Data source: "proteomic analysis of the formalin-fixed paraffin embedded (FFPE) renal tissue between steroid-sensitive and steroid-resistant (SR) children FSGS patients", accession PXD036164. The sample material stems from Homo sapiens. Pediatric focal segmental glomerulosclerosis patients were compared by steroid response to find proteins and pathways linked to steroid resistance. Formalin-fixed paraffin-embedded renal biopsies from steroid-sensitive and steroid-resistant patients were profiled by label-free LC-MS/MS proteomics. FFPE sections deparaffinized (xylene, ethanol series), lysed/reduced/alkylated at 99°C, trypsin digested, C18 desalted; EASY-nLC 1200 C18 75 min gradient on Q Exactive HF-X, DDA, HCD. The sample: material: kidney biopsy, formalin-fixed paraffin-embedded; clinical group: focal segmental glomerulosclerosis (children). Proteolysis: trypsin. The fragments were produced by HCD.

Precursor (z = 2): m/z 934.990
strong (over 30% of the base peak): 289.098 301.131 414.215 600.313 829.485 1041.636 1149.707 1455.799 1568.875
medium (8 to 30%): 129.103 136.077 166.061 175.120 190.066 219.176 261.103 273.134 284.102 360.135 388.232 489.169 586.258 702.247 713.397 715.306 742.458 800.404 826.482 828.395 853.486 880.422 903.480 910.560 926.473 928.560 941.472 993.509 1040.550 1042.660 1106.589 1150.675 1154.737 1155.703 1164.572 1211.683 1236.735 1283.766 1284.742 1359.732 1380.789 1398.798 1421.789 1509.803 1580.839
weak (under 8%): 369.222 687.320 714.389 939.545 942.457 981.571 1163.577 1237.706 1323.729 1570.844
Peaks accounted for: 175.120 (y1 +R); 388.232 (y3 +NV); 600.313 (y5 +PD); 713.397 (y6 +L); 826.482 (y7 +L); 1149.707 (y10 +PLL); 1236.735 (y11 +S); 1380.789 (y13 +GS); 289.098 (b2 +[+57.0215]-C[+57.0215]A); 360.135 (b3 +A); 702.247 (b7-H2O); 190.066 (a1); 261.103 (a2); 926.473 (precursor-NH3++)
Matches:
- [+57.0215]-C[+57.0215]AAEGSSPLLLLPDNVR	0.70
Precursor neutral mass: 1867.965 Da